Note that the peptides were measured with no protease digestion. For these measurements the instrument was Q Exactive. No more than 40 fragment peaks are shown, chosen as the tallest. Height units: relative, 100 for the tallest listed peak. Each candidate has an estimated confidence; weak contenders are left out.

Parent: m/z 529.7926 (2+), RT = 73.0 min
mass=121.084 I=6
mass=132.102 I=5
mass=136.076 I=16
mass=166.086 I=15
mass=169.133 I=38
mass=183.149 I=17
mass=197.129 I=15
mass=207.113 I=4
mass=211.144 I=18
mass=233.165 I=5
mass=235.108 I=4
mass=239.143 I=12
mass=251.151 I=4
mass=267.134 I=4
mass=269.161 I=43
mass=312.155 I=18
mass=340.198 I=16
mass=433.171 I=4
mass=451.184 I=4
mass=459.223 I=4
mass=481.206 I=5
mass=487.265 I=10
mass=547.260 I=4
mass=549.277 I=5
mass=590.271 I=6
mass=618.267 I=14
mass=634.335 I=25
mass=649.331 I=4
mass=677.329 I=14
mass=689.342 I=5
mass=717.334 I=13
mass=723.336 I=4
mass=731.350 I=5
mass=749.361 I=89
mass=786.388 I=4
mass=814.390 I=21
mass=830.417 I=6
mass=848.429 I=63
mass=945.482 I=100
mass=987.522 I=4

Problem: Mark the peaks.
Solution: [(132.102, "y1"), (269.161, "y2"), (340.198, "y3"), (487.265, "y4"), (634.335, "y5"), (749.361, "y6"), (848.429, "y7"), (945.482, "y8"), (211.144, "b2"), (251.151, "y2-H2O"), (731.350, "y6-H2O"), (830.417, "y7-H2O"), (183.149, "a2"), (169.133, "internal PV-CO"), (197.129, "internal PV"), (312.155, "internal PVD"), (459.223, "internal PVDF"), (481.206, "internal DFFA"), (677.329, "internal PVDFFA")]

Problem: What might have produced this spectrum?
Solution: LPVDFFAHL, high, 99%

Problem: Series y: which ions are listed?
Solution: y1, y2, y3, y4, y5, y6, y7 and y8.

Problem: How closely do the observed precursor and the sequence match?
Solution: Calculation gives m/z 529.7871, hence an error of +10.4 ppm.

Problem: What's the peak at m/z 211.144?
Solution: At m/z 211.144: b2, corresponding to the first 2 residues (LP), charge 1+.